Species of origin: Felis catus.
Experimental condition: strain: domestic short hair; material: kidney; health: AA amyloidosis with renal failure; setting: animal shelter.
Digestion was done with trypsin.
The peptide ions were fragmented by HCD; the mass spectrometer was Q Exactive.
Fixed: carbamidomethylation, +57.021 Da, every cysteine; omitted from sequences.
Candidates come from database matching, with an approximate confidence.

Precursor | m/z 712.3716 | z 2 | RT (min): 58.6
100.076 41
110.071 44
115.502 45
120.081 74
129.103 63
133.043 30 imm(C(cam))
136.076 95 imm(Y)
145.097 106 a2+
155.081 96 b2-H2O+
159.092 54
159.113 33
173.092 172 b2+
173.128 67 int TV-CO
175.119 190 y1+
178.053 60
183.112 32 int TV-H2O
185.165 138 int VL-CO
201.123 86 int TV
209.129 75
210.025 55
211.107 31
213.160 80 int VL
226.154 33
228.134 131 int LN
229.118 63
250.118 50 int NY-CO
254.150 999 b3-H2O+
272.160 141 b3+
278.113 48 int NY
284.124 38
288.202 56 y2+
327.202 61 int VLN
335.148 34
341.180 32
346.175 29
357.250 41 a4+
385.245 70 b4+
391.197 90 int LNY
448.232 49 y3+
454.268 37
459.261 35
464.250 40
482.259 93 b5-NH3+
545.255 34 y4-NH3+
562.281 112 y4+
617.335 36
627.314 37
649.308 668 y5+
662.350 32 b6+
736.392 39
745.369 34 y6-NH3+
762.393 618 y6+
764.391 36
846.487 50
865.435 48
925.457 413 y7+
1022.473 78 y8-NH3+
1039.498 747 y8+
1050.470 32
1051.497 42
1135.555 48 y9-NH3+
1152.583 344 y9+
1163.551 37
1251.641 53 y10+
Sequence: ATVLNYLSNCIR
Probability correct: 99%
Monoisotopic mass: 1422.7289 Da; Intensity explained: 83%; Backbone bonds with an ion: 10 of 11; Protein: Alpha-2-macroglobulin (A2M, A0ABI7YCN6); Location: 804-815; Order not fixed by the main ion series: A1-T2